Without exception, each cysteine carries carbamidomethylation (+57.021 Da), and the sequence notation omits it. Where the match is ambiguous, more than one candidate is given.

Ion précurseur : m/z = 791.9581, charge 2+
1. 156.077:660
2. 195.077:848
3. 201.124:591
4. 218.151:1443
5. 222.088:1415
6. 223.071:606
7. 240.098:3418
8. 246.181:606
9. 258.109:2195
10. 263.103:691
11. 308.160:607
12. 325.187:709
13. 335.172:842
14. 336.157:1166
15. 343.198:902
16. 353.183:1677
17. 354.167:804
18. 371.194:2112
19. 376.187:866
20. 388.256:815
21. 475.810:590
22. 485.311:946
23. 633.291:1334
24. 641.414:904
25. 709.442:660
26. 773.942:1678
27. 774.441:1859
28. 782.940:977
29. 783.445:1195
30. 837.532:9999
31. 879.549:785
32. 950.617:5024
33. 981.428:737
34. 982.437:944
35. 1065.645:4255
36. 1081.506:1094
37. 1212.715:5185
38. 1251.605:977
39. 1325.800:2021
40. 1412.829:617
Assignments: 837.532: y8+ | 1212.715: y11+ | 950.617: y9+ | 1065.645: y10+ | 240.098: b2-H2O+ | 258.109: b2+ | 371.194: b3+ | 1325.800: y12+ | 353.183: b3-H2O+ | 633.291: b5+ | 783.445: precursor-NH3++ | 485.311: y5+ | 641.414: y6+ | 343.198: a3+ | 376.187: internal LFD | 388.256: y4+ | 354.167: b3-NH3+ | 263.103: internal FD | 1412.829: y13+ | 201.124: internal SL | 475.810: y9++
Proposed peptide: [Acetyl]-QSLFDLPVRPGAIK
Est. probability: 85%
Calculated monoisotopic mass: 1581.8879 Da; Error: +8.7 ppm; Bond coverage: 9 of 13; Neutral mass: 1581.902 Da; Stretches of unproven order: P7-V8, G11-K14

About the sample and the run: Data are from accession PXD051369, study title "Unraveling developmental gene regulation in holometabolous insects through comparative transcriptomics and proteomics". Species: Bombyx mori. Conditions of this sample: material: whole animal; time: pupa, day 3 post-pupation; stage: pupa. Protease for the digest: trypsin. Measured on Orbitrap Exploris 480 (HCD).